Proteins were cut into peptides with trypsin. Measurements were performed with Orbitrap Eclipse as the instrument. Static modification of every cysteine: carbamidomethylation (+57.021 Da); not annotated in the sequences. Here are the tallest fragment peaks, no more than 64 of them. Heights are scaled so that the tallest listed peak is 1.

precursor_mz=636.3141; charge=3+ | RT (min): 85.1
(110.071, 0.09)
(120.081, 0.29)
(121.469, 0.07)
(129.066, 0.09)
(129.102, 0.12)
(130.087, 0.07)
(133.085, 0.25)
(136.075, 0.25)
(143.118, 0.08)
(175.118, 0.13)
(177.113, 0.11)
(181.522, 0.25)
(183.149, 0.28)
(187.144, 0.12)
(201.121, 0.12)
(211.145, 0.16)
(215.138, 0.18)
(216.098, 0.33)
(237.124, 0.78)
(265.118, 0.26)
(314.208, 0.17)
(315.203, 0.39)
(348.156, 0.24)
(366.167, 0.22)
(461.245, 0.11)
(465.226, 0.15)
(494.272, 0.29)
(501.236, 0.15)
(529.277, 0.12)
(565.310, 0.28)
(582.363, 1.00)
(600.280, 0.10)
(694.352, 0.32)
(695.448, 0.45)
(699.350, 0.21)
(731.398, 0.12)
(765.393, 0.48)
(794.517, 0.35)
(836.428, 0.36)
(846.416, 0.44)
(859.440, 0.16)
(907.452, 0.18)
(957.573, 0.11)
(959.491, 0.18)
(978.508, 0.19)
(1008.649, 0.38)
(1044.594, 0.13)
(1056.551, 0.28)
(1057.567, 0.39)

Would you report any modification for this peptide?
No reportable modification.

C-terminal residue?
That is arginine (R).

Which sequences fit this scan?
TNVGETAANAAAAAEAFATR [almost certain]

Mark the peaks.
- immonium F, 120.081
- y1, 175.118
- b2, 216.098
- internal EAF, 348.156
- y4, 494.272
- b5, 501.236
- y5, 565.310
- y6, 694.352
- y7, 765.393
- y8, 836.428
- y18^2, 846.416
- y9, 907.452
- y10, 978.508
Likely also present: TYTLVIPGLPAK, 2+, precursor 636.88. Ions: b2 265.118, y3 315.203, b3 366.167, y6 582.363, y7 695.448, y8 794.517, y10 1008.649